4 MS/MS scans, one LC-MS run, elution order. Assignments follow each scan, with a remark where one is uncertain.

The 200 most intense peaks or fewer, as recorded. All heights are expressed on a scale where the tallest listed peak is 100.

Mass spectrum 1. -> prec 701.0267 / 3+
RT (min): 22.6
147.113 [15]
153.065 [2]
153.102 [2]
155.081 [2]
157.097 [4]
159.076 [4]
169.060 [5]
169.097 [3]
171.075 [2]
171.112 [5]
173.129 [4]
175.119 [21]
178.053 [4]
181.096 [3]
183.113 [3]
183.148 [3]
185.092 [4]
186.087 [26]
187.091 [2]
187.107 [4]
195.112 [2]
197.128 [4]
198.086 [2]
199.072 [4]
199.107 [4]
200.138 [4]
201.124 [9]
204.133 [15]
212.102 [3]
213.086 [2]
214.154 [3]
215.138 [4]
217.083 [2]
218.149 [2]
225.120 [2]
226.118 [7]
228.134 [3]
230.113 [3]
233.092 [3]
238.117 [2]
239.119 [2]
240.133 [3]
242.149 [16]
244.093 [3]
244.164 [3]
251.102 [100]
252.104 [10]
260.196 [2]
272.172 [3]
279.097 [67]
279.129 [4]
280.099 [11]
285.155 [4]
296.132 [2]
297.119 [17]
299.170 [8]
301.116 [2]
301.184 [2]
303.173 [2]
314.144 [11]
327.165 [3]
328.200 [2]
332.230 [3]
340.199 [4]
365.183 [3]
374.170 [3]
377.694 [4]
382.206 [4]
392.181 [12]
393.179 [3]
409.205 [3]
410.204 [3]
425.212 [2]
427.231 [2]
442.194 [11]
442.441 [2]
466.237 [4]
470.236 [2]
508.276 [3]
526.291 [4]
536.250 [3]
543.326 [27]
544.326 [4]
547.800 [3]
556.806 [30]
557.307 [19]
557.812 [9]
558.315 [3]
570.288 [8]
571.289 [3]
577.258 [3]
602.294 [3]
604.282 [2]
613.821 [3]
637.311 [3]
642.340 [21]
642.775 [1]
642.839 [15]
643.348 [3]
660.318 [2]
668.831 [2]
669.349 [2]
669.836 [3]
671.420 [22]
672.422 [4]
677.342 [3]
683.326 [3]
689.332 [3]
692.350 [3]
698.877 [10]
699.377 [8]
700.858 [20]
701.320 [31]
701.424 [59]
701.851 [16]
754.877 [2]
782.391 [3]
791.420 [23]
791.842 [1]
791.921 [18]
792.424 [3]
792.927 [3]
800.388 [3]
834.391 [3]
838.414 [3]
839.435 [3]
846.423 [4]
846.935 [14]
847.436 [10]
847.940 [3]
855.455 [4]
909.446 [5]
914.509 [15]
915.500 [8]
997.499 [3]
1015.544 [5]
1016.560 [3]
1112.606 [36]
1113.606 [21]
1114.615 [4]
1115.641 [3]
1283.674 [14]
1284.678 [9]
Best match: DYLQGQIGNPTGADKPNKK[Carbamidomethyl] (0.40); DYLQGQIGNPTGADKPNK[Carbamidomethyl]K (0.35)
Ions assigned (best match): 159.076 -> int TG, 171.112 -> int IG, 181.096 -> int PT-18, 186.087 -> int QG, 187.091 -> int QG iso1, 187.107 -> y1-17, 199.107 -> int PT, 204.133 -> y1, 212.102 -> int NP, 214.154 -> int LQ-28, 230.113 -> int TGA, 242.149 -> int LQ, 244.093 -> int GAD, 251.102 -> a2, 252.104 -> a2 iso1, 279.097 -> b2, 280.099 -> b2 iso1, 285.155 -> int IGN, 299.170 -> int LQG, 314.144 -> int QGQ, 327.165 -> int PTGA, 332.230 -> y2, 340.199 -> int KPN, 374.170 -> b3-18, 382.206 -> int IGNP, 392.181 -> b3, 427.231 -> int LQGQ, 442.194 -> int PTGAD, 508.276 -> y9(2+), 526.291 -> y4-17, 543.326 -> y4, 544.326 -> y4 iso1, 547.800 -> y10-18(2+), 556.806 -> y10(2+), 557.307 -> y10(2+) iso1, 557.812 -> y10(2+) iso2, 558.315 -> y10(2+) iso3, 570.288 -> int PTGADK, 571.289 -> int PTGADK iso1, 577.258 -> b5, 613.821 -> y11(2+), 642.340 -> y12(2+), 642.839 -> y12(2+) iso1, 671.420 -> y5, 672.422 -> y5 iso1, 698.877 -> y13(2+), 699.377 -> y13(2+) iso1, 791.420 -> y15(2+), 791.921 -> y15(2+) iso1, 792.424 -> y15(2+) iso2, 792.927 -> y15(2+) iso3, 800.388 -> b7-18, 846.935 -> y16-17(2+), 847.436 -> y16-17(2+) iso1, 847.940 -> y16-17(2+) iso2, 855.455 -> y16(2+), 914.509 -> y8, 1015.544 -> y9, 1112.606 -> y10, 1113.606 -> y10 iso1, 1114.615 -> y10 iso2, 1283.674 -> y12, 1284.678 -> y12 iso1

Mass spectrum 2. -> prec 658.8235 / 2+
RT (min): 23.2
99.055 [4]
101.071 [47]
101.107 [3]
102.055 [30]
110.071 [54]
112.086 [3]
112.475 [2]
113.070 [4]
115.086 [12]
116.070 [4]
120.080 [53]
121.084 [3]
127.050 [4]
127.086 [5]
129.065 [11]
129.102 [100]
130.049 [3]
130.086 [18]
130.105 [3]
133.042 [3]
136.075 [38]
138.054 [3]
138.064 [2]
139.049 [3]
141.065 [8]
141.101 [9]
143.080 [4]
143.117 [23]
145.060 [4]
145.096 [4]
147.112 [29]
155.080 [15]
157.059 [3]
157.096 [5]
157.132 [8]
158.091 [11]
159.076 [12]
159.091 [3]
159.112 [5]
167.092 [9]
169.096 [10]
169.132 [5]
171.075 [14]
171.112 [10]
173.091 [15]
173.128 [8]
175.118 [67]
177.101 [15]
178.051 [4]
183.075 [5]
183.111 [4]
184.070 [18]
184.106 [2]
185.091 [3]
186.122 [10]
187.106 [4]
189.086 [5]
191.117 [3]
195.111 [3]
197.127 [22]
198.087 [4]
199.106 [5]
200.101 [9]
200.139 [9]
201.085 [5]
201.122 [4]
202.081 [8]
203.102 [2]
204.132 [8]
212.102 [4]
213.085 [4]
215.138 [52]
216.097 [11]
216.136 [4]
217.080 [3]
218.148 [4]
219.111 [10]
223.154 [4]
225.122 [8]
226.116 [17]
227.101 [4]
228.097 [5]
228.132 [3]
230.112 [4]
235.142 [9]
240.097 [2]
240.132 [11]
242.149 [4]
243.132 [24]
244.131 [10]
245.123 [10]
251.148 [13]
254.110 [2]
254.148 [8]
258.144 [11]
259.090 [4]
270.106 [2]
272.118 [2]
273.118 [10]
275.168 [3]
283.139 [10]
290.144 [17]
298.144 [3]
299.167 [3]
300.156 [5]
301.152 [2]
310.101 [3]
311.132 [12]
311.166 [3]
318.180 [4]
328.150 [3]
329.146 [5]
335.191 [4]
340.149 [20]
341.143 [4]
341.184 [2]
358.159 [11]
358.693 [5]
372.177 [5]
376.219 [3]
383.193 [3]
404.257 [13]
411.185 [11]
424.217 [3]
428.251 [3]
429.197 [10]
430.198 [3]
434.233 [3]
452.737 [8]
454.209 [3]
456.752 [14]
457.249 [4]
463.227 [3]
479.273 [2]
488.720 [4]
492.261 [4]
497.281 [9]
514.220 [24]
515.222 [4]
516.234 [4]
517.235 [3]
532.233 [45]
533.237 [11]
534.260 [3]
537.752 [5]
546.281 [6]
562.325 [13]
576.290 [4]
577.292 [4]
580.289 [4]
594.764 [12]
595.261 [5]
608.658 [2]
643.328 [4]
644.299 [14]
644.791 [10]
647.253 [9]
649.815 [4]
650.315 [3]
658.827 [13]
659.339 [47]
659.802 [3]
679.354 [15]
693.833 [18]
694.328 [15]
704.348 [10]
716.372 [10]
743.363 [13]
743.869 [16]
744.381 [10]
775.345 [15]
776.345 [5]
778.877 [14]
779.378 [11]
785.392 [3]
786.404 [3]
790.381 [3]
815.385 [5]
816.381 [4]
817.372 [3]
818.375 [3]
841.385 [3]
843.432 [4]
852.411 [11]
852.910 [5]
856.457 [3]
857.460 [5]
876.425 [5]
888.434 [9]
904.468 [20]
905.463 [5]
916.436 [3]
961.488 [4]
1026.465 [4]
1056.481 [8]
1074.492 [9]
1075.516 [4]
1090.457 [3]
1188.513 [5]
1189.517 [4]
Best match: ELDAIKDP[Oxidation]EDR (0.75)
Ions assigned: 101.107 -> imm. K, 102.055 -> a1, 112.086 -> imm. R-17, 158.091 -> y1-17, 175.118 -> y1, 215.138 -> a2, 225.122 -> b2-18, 243.132 -> b2, 273.118 -> y2-17, 290.144 -> y2, 340.149 -> b3-18, 358.159 -> b3, 411.185 -> b4-18, 429.197 -> b4, 430.198 -> b4 iso1, 514.220 -> y4-18, 515.222 -> y4-18 iso1, 532.233 -> y4, 533.237 -> y4 iso1, 537.752 -> y9(2+), 647.253 -> y5, 649.815 -> precursor-18(2+), 650.315 -> precursor-18(2+) iso1, 775.345 -> y6, 776.345 -> y6 iso1, 785.392 -> b7, 888.434 -> y7, 1056.481 -> y9-18, 1074.492 -> y9

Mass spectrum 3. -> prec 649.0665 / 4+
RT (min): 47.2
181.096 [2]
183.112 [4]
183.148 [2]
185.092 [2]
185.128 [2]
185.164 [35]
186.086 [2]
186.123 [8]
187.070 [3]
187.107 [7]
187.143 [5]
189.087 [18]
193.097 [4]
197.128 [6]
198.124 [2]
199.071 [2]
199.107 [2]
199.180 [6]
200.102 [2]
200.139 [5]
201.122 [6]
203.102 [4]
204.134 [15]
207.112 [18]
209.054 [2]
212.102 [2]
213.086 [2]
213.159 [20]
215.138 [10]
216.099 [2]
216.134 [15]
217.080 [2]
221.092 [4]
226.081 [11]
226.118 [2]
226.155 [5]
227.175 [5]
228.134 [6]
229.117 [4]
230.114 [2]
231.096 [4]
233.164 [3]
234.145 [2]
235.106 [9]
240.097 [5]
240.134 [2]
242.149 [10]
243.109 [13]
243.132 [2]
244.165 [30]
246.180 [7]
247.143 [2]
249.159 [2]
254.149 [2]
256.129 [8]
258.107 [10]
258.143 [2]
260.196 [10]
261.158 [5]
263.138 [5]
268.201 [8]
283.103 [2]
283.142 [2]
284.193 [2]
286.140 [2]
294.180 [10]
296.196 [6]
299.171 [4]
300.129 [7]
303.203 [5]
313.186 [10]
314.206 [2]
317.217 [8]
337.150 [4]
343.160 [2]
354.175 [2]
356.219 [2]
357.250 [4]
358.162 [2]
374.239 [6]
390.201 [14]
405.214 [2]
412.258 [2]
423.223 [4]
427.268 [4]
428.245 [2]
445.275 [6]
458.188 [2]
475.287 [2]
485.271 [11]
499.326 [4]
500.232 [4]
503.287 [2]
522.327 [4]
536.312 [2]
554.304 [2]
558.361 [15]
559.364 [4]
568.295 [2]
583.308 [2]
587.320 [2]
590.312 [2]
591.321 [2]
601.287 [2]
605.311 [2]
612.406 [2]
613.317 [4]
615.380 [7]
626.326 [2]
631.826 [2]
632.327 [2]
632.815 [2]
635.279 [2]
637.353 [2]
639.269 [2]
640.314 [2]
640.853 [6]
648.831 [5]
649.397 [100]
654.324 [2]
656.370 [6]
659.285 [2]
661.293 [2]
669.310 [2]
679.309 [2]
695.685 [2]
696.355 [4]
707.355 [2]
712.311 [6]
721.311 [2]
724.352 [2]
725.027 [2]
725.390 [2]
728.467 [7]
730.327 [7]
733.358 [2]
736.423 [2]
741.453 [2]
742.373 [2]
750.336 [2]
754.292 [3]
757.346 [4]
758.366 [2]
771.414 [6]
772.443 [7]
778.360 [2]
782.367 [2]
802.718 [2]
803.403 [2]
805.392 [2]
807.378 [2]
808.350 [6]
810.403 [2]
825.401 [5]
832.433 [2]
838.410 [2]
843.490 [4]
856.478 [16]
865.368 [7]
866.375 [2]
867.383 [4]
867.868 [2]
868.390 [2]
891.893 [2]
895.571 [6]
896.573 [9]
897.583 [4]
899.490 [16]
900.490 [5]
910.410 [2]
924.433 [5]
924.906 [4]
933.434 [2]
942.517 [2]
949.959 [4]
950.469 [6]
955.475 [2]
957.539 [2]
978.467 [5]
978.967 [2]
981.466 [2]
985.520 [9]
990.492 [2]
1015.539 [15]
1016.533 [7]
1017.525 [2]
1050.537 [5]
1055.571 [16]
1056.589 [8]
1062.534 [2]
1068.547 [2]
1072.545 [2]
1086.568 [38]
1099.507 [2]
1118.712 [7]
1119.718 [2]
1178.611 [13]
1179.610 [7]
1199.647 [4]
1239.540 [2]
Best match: STSFSKGD[Carbamidomethyl]ADFSKYGDDGILQAVK (0.65)
Ions assigned: 189.087 -> b2, 246.180 -> y2, 258.107 -> b3-18, 317.217 -> y3, 356.219 -> y7-17(2+), 427.268 -> y4-18, 428.245 -> y4-17, 445.275 -> y4, 558.361 -> y5, 559.364 -> y5 iso1, 635.279 -> b12-18(2+), 724.352 -> y20(3+), 728.467 -> y7, 843.490 -> y8, 867.383 -> b8, 868.390 -> b8 iso1, 949.959 -> y17(2+), 978.467 -> y18(2+), 978.967 -> y18(2+) iso1, 1015.539 -> y10, 1178.611 -> y11, 1179.610 -> y11 iso1

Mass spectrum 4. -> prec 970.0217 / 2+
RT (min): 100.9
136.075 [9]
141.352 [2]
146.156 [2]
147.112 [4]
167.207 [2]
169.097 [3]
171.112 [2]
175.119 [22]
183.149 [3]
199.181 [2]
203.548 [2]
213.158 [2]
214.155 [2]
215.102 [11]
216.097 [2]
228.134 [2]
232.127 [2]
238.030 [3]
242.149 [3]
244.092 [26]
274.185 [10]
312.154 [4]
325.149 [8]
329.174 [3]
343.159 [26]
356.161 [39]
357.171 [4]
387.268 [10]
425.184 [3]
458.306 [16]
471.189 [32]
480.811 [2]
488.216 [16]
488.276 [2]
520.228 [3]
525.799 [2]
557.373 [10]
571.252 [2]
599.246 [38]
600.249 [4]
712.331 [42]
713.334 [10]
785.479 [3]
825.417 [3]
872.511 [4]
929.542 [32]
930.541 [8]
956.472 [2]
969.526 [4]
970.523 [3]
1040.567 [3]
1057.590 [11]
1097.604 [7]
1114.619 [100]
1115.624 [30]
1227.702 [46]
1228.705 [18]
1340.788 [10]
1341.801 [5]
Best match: C[Pyro-carbamidomethyl]IVDQLLGQGSEVVALVR (0.70)
Ions assigned: 171.112 -> int LG, 175.119 -> y1, 213.158 -> int IV, 214.155 -> int QL-28, 215.102 -> int VD, 216.097 -> int DQ-28, 242.149 -> int QL, 244.092 -> int DQ, 274.185 -> y2, 343.159 -> int VDQ, 356.161 -> b3, 387.268 -> y3, 458.306 -> y4, 471.189 -> b4, 557.373 -> y5, 571.252 -> a5, 599.246 -> b5, 600.249 -> b5 iso1, 712.331 -> b6, 713.334 -> b6 iso1, 785.479 -> y7, 825.417 -> b7, 872.511 -> y8, 929.542 -> y9, 930.541 -> y9 iso1, 1040.567 -> y10-17, 1057.590 -> y10, 1097.604 -> y11-17, 1114.619 -> y11, 1115.624 -> y11 iso1, 1227.702 -> y12, 1228.705 -> y12 iso1, 1340.788 -> y13, 1341.801 -> y13 iso1

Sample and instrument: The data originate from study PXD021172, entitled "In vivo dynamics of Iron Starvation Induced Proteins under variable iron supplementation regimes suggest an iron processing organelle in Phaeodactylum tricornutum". Sample origin: Phaeodactylum tricornutum. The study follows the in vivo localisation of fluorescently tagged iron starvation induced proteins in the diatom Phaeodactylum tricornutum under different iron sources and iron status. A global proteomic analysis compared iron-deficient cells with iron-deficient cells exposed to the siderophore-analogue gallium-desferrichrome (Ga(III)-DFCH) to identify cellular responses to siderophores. Conditions of this sample: material: cells. The peptides come from proteins digested with trypsin. Spectra from Q Exactive Plus.